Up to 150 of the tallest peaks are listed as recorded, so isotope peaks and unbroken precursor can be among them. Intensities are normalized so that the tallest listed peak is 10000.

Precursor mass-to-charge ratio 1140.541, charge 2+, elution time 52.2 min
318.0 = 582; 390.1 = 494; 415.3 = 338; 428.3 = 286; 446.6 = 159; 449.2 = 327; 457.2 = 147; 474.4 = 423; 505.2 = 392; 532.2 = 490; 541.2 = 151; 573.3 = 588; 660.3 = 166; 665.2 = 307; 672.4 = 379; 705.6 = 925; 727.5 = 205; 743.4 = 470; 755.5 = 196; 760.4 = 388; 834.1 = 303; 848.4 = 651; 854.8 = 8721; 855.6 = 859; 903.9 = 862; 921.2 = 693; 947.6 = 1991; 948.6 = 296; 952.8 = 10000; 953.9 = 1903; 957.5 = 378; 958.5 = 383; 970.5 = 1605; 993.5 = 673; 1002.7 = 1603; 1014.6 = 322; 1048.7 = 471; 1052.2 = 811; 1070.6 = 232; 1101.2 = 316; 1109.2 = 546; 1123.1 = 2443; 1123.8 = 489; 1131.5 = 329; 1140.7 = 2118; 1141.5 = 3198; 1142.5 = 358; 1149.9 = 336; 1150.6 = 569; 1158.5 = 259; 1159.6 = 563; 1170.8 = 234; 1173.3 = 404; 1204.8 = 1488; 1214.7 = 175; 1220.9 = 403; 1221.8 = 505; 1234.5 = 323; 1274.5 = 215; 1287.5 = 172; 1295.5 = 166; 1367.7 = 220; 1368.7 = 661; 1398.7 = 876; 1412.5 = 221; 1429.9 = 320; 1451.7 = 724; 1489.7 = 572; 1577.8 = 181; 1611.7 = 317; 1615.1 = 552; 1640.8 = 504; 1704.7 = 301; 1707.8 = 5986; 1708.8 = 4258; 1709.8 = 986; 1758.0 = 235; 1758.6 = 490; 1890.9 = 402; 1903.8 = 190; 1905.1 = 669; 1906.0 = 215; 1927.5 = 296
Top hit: YNVPVPGGEM(ox)ATTLEQ(deam)ADTAAK, 0.98
PTMs: oxidation on M10 and deamidation on Q16 | Monoisotopic mass: 2279.0627 Da | Intensity explained: 49% | Measured neutral mass: 2279.067 Da | Residues whose order the peaks leave open: Y1-V3, P6-G7, G8-E9, M10-T12, L14-E15, T19-K22
Fragment ions: 457.2 (b4-NH3); 474.4 (b4); 505.2 (y5); 573.3 (b5); 705.6 (y7); 727.5 (b7); 854.8 (y17^2); 903.9 (y18^2); 947.6 (y9); 948.6 (y9 isotope); 952.8 (y19^2); 1048.7 (y10); 1214.7 (b12-H2O); 1367.7 (y13); 1704.7 (b16); 1707.8 (y17); 1708.8 (y17 isotope); 1758.0 (b17-H2O); 1890.9 (b18)

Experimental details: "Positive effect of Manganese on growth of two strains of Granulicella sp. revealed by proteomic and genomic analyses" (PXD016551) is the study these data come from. In terms of species, the sample is from Granulicella sp. The study tests how manganese, the trace element that best enhanced growth, changes the cytosolic proteome of two Acidobacteria strains (Granulicella sp. 5B5 and WH15) isolated from decaying wood. Cultures grown in PSYL5 medium with MnCl2 or without trace elements were harvested at day 4 in triplicate, and protein lanes were cut into gel slices for LC-MS/MS. Recorded for this sample: strain: WH15; genome: CP042596; material: cells (cytosolic protein extract); time: day 4 of growth; medium: PSYL5 medium. The proteins underwent trypsin digestion. Acquisition: CID on LTQ Orbitrap Velos. Fragment tolerance: 0.5 m/z.